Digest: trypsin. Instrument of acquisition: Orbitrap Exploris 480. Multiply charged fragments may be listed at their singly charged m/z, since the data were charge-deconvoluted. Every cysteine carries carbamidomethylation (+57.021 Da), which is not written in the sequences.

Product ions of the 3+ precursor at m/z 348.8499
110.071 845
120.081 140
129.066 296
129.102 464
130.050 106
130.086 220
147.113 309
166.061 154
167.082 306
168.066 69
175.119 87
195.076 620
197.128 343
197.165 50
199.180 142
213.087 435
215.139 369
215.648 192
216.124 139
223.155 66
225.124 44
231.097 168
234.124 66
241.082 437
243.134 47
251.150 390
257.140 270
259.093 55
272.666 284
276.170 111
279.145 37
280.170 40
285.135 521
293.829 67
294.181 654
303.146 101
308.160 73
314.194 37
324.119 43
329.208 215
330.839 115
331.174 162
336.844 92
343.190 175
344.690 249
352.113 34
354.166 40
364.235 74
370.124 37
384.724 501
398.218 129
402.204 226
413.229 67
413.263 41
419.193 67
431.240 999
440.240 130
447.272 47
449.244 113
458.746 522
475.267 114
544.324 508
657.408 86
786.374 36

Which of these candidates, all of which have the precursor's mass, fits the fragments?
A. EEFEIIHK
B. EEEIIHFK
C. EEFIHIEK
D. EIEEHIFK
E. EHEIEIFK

Option B. Matched fragment ions of the b and y series: 2 for A, 9 for B, 2 for C, 5 for D and 2 for E.

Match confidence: very high
Assigned peaks:
147.113,y1
294.181,y2
431.240,y3
216.124,y3²⁺
544.324,y4
272.666,y4²⁺
657.408,y5
329.208,y5²⁺
259.093,b2
129.102,y1-H2O
130.086,y1-NH3
276.170,y2-H2O
413.229,y3-H2O
384.724,y6-H2O²⁺
449.244,y7-H2O²⁺
241.082,b2-H2O
370.124,b3-H2O
231.097,a2
215.139,int(EI-CO)
223.155,int(IH-CO)
225.124,int(EI-H2O)
243.134,int(EI)
251.150,int(IH)
257.140,int(HF-CO)
285.135,int(HF)
364.235,int(IIH)
398.218,int(IHF)
110.071,immonium H
120.081,immonium F